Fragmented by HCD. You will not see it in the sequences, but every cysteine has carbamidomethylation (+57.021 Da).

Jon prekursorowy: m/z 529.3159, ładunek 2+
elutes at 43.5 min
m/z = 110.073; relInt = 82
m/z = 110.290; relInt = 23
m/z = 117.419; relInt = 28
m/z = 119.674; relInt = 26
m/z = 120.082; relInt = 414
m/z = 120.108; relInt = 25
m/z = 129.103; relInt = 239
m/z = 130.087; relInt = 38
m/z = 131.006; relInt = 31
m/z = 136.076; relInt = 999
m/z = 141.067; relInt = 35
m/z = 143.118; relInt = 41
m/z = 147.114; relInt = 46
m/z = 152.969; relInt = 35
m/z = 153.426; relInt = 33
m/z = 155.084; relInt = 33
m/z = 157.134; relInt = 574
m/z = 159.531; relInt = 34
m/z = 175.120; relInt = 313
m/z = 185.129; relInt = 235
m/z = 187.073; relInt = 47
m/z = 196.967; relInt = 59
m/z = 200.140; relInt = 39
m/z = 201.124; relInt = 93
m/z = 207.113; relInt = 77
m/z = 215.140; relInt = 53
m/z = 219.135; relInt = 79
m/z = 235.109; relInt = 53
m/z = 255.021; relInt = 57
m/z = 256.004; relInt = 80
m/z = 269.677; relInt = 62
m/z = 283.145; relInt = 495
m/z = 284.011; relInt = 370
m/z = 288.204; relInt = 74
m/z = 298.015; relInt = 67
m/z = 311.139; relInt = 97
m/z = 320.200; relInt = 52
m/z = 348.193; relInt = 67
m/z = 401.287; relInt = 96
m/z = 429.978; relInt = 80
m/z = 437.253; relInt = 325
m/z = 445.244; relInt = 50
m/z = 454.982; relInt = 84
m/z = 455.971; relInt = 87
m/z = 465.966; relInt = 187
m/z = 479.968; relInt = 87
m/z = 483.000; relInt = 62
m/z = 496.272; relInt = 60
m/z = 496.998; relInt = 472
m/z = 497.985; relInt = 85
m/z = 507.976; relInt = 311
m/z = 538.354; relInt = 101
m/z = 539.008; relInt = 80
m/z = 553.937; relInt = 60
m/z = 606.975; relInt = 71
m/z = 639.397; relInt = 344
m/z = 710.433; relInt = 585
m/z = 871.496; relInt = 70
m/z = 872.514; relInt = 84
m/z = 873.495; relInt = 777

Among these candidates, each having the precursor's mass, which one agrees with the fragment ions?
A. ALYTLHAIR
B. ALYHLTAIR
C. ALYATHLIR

Answer: C
b and y ion matches: 7 for A, 7 for B and 12 for C.

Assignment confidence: 99%
Identified fragments: 175.12 y1, 288.20 y2, 401.29 y3, 538.35 y4, 269.68 y4++, 639.40 y5, 320.20 y5++, 710.43 y6, 873.50 y7, 437.25 y7++, 185.13 b2, 348.19 b3, 157.13 a2, 207.11 int YA-CO, 235.11 int YA, 110.07 H immonium, 136.08 Y immonium